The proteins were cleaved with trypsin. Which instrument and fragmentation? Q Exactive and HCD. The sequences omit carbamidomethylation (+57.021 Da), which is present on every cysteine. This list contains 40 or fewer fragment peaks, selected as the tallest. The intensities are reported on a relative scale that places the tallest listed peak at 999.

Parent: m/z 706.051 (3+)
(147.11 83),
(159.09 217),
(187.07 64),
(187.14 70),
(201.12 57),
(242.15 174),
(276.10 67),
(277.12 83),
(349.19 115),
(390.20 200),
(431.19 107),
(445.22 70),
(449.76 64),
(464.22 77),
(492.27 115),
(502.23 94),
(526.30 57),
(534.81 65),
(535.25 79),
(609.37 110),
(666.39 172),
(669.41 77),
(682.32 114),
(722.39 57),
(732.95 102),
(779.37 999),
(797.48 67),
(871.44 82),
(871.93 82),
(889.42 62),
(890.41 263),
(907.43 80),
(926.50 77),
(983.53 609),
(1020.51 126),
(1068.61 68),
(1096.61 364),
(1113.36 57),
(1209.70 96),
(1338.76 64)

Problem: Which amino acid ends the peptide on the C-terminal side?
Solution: Lysine (K).

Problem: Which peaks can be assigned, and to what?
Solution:
y1 147.11
int. AD 187.07
int. LQ 242.15
y3 349.19
y7^2 390.20
int. PFAD 431.19
y8-H2O^2 445.22
y4 464.22
b10^2 492.27
y5 535.25
b6 609.37
b7 666.39
y6 682.32
y7 779.37
y8-H2O 889.42
y8-NH3 890.41
y8 907.43
b9 926.50
b10 983.53
y9 1020.51
a11 1068.61
b11 1096.61
b12 1209.70

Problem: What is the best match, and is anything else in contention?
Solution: KGPNIVGPYGILQPFADAMK, 99%

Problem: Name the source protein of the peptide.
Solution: NADH-ubiquinone oxidoreductase chain 1 (Mtnd1, P03888), residues 35 to 54; number of other genes with the same peptide: 2.

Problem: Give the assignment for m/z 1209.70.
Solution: The m/z 1209.70 peak is b12, meaning the first 12 residues (KGPNIVGPYGIL), charge 1+.

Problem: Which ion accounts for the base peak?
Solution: That's y7 at m/z 779.37, in other words the last 7 residues (PFADAMK), charge 1+.

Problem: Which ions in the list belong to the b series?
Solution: b6, b7, b9, b10, b11 and b12.